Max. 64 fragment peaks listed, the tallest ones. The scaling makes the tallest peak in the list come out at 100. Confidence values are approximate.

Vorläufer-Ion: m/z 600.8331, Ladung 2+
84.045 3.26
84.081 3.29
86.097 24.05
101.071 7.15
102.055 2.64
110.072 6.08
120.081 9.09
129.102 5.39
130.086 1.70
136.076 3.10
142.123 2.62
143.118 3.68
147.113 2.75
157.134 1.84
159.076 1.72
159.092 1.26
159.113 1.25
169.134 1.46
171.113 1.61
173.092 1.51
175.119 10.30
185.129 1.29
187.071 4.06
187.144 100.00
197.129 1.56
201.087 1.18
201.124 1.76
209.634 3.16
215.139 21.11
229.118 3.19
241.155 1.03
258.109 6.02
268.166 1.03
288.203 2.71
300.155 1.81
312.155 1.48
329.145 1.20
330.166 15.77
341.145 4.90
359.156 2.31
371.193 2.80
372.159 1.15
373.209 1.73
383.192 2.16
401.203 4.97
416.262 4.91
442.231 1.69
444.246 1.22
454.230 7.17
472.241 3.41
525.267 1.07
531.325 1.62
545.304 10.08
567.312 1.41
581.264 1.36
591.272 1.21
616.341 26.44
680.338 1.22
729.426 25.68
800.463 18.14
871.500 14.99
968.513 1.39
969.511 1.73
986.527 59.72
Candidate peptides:
- TIDAALAEQIR - 0.99
Modifications: none | Molecular formula: C51H89N15O18 | Monoisotopic mass: 1199.6510 Da | Share of listed intensity explained: 86% | Bonds covered: 9 of 10 | From protein: Adenine deaminase (H16_A1014, Q0KCW5) | Order not fixed by the main ion series: T1-I2
Peak identities: a2 at 187.144 | y9 at 986.527 | y5 at 616.341 | y6 at 729.426 | immonium L/I at 86.097 | b2 at 215.139 | y7 at 800.463 | b3 at 330.166 | y8 at 871.500 | y1 at 175.119 | y4 at 545.304 | b5-H2O at 454.230 | immonium Q at 101.071 | EQ internal at 258.109 | b4 at 401.203 | y3 at 416.262 | DA internal at 187.071 | b5 at 472.241 | immonium E-H2O at 84.045 | ID internal at 229.118 | EQI internal at 371.193 | y2 at 288.203 | immonium E at 102.055 | b4-H2O at 383.192 | AL-CO internal at 157.134 | IDA internal at 300.155 | ID-CO internal at 201.124 | a4 at 373.209 | DA-CO internal at 159.076 | LAEQ internal at 442.231 | b2-H2O at 197.129 | AE-CO internal at 173.092 | b3-H2O at 312.155 | b6-H2O at 567.312 | y9-H2O at 968.513 | AL internal at 185.129 | a5 at 444.246 | AEQ internal at 329.145 | AE internal at 201.087

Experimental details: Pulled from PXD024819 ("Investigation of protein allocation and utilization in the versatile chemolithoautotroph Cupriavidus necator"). Species of origin: Cupriavidus necator H16. Sample details: strain: H16 (DSM 428); genome: GCA_000009285.2; material: whole cells; setting: chemostat steady state; medium: minimal medium, ammonium limitation (fructose carbon source); dilution rate: 0.20 per hour. Protease: trypsin. The spectra come from Q Exactive HF, and fragmentation was by HCD.